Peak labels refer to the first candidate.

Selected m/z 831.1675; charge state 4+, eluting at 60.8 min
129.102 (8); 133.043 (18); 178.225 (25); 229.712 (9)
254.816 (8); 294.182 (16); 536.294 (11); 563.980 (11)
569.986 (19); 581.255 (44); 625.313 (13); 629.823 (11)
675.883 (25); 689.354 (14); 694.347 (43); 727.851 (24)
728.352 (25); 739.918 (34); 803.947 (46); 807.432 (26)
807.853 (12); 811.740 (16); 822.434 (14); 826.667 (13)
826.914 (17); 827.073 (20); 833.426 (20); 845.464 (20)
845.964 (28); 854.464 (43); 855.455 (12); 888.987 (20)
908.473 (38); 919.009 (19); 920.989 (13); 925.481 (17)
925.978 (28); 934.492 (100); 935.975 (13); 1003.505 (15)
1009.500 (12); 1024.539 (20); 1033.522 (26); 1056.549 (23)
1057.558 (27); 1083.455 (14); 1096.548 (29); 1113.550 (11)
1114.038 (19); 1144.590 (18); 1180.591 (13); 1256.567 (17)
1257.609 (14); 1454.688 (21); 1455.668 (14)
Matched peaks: 294.182 (y2); 581.255 (y5); 694.347 (y6); 807.432 (y7); 908.473 (y8); 1096.548 (y10); 1256.567 (y11); 1454.688 (y13); 727.851 (y13++); 807.853 (y14++); 675.883 (b12++); 739.918 (b13++); 803.947 (b14++); 536.294 (b14+++); 854.464 (b15++); 569.986 (b15+++); 934.492 (b16++); 1033.522 (b18++); 689.354 (b18+++); 1113.550 (b19++); 129.102 (y1-H2O); 845.464 (b15-H2O++); 845.964 (b15-NH3++); 925.481 (b16-H2O++); 925.978 (b16-NH3++); 1024.539 (b18-H2O++); 826.667 (p-H2O++++); 826.914 (p-NH3++++); 133.043 (immonium C(cam)); 728.352 (y13++ 13C)
Peptide call: KGHVLFRPTVSQQQTC[+57.0215]PTC[+57.0215]STTLLN[+0.9840]GDFK
Reliability: 85%
Elemental formula: C143H229N41O46S2 | Mass error: +3.8 ppm | Share of listed intensity explained: 67%

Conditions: Digestion was done with trypsin. Instrument: Orbitrap Fusion Lumos, HCD.